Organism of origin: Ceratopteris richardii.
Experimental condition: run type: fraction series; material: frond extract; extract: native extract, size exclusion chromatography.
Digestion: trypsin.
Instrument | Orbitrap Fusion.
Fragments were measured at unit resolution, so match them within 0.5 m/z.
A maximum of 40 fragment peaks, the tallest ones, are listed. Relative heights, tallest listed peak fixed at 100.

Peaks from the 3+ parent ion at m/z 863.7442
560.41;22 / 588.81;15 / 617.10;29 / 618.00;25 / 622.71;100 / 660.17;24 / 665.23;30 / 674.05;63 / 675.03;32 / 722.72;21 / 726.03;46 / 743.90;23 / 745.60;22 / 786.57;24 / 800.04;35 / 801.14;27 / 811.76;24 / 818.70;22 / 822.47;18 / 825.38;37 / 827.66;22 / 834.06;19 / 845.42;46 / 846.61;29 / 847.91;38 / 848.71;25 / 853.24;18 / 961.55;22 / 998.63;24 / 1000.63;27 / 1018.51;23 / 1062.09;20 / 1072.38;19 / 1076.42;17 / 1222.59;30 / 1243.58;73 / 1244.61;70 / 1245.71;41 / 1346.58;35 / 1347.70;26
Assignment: GRGGSQGYDNAVAIPAGGAGDEEELAK
Match confidence: weak
Measured neutral mass: 2588.211 Da
Explained peaks:
560.41;22 [?] / 588.81;15 [?] / 617.10;29 [b13 2+] / 618.00;25 [?] / 622.71;100 [y13 2+] / 660.17;24 [?] / 665.23;30 [?] / 674.05;63 [b14 2+] / 675.03;32 [?] / 722.72;21 [b15 2+] / 726.03;46 [?] / 743.90;23 [?] / 745.60;22 [?] / 786.57;24 [b17 2+] / 800.04;35 [?] / 801.14;27 [?] / 811.76;24 [?] / 818.70;22 [?] / 822.47;18 [?] / 825.38;37 [?] / 827.66;22 [?] / 834.06;19 [?] / 845.42;46 [?] / 846.61;29 [?] / 847.91;38 [?] / 848.71;25 [?] / 853.24;18 [?] / 961.55;22 [y9] / 998.63;24 [?] / 1000.63;27 [?] / 1018.51;23 [y10] / 1062.09;20 [?] / 1072.38;19 [?] / 1076.42;17 [?] / 1222.59;30 [?] / 1243.58;73 [y13] / 1244.61;70 [y13 M+1] / 1245.71;41 [?] / 1346.58;35 [b14] / 1347.70;26 [b14 M+1]